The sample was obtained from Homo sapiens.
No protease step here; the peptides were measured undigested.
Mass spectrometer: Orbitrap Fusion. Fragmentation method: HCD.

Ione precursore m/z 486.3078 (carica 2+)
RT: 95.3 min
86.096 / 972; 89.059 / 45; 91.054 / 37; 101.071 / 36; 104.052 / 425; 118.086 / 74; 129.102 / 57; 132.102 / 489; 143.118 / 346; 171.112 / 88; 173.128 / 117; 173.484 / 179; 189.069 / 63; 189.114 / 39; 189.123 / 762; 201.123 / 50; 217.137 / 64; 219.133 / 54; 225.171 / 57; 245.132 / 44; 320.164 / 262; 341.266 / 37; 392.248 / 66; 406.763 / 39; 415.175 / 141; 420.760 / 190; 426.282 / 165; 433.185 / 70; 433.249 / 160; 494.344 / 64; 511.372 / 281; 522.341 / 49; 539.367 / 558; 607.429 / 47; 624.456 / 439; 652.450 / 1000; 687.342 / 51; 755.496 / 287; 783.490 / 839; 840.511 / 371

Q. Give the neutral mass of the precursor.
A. Using (m/z − 1.00728) × 2, the mass is 970.601 Da.

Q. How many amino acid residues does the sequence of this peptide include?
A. Number of residues: 9.

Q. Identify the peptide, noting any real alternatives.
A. RLVGILMGL
Conf.: 99%

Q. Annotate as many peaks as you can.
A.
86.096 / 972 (L/I immonium); 89.059 / 45 (none); 91.054 / 37 (none); 101.071 / 36 (none); 104.052 / 425 (M immonium); 118.086 / 74 (none); 129.102 / 57 (none); 132.102 / 489 (y1); 143.118 / 346 (none); 171.112 / 88 (y2-H2O); 173.128 / 117 (none); 173.484 / 179 (none); 189.069 / 63 (internal MG); 189.114 / 39 (none); 189.123 / 762 (y2); 201.123 / 50 (none); 217.137 / 64 (internal LM-CO); 219.133 / 54 (none); 225.171 / 57 (none); 245.132 / 44 (internal LM); 320.164 / 262 (y3); 341.266 / 37 (a3); 392.248 / 66 (b7^2+); 406.763 / 39 (none); 415.175 / 141 (none); 420.760 / 190 (b8^2+); 426.282 / 165 (b4); 433.185 / 70 (none); 433.249 / 160 (y4); 494.344 / 64 (none); 511.372 / 281 (a5); 522.341 / 49 (b5-NH3); 539.367 / 558 (b5); 607.429 / 47 (none); 624.456 / 439 (a6); 652.450 / 1000 (b6); 687.342 / 51 (none); 755.496 / 287 (a7); 783.490 / 839 (b7); 840.511 / 371 (b8)

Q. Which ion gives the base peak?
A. The peak at m/z 652.450 is the ion b6, which here means the first 6 residues (RLVGIL), charge 1+.

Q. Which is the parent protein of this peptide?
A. Probable E3 ubiquitin-protein ligase HECTD2 (HECTD2, Q5U5R9), residues 503 to 511.

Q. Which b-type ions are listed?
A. b4, b5, b6, b7 and b8.

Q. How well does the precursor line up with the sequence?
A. Calculated m/z: 486.3072; error: +1.3 ppm.